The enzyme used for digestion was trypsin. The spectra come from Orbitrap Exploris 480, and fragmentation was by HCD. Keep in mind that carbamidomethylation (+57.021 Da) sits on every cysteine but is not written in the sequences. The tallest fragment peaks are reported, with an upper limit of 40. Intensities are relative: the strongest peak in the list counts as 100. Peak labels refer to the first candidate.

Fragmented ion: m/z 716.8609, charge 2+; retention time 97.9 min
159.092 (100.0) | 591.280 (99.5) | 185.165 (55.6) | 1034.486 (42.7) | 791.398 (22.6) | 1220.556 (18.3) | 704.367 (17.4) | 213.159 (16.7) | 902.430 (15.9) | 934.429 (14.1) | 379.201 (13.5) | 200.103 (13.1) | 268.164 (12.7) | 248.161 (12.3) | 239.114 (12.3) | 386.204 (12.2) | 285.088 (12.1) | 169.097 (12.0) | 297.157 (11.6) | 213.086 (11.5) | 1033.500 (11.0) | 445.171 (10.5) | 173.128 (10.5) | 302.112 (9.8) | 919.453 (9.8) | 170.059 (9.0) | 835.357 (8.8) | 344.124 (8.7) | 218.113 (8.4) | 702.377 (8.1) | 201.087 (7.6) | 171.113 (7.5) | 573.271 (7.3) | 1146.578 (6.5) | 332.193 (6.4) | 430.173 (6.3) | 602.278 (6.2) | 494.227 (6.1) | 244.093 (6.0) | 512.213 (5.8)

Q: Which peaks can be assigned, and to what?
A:
mz,ion
248.161,y_2 +TK
379.201,y_3 +M
494.227,y_4 +D
591.280,y_5 +P
704.367,y_6 +L
791.398,y_7 +S
919.453,y_8 +Q
1034.486,y_9 +D
1220.556,y_10 +W
213.159,b_2 +VL
573.271,y_5-H2O
902.430,y_8-NH3
602.278,y_10-NH3(2+)
185.165,a_2
213.086,int PD
244.093,int DQ
302.112,int WD
430.173,int WDQ
445.171,int PDMT
159.092,W immonium

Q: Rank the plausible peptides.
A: VLWDQSLPDMTK - confident
Likely also present: ATILVVDDEMGIR [z=2] - y_7 835.357, y_8 934.429, y_9 1033.500, y_10 1146.578